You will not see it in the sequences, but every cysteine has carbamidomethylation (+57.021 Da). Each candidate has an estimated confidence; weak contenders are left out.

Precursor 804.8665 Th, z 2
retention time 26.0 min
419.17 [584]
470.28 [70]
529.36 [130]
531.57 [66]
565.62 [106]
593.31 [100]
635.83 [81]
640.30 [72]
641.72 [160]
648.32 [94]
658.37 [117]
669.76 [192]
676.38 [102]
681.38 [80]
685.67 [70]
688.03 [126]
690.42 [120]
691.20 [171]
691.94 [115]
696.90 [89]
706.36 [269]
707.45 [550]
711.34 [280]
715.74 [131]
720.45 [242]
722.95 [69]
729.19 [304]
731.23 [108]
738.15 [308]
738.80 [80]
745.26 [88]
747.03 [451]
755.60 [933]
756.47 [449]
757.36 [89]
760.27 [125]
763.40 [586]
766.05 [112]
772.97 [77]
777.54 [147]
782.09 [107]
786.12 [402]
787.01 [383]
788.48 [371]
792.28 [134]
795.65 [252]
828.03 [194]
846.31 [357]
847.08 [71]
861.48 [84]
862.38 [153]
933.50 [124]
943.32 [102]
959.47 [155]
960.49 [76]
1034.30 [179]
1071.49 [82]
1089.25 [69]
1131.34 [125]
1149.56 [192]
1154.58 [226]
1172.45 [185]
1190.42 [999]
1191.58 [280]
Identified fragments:
- 419.17: y4
- 648.32: y6
- 676.38: b6
- 729.19: b7-H2O
- 745.26: y7-H2O or y14-H2O 2+
- 747.03: b7
- 763.40: y7
- 795.65: parent-H2O 2+
- 846.31: b8
- 862.38: y8
- 933.50: y9
- 943.32: b9-H2O
- 1034.30: y10
- 1071.49: b10-H2O
- 1089.25: b10
- 1149.56: y11
- 1172.45: b11-H2O
- 1190.42: b11
- 1191.58: b11 13C
Best hit: TETQDTAVDKTPSTD
Confidence: 99%
PTMs: none | Elemental formula: C64H105N17O31 | Precursor mass error: +1.4 ppm | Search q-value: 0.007

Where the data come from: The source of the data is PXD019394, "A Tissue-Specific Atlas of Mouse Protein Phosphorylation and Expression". The sample material stems from Mus musculus. Sample details: run type: fraction series; material: testis; extract: phosphopeptides, SCX-IMAC enrichment; fraction: 11. Digestion: trypsin. MS instrument: LTQ Orbitrap | fragmentation: CID. The fragment scans are low resolution (about ±0.5 m/z).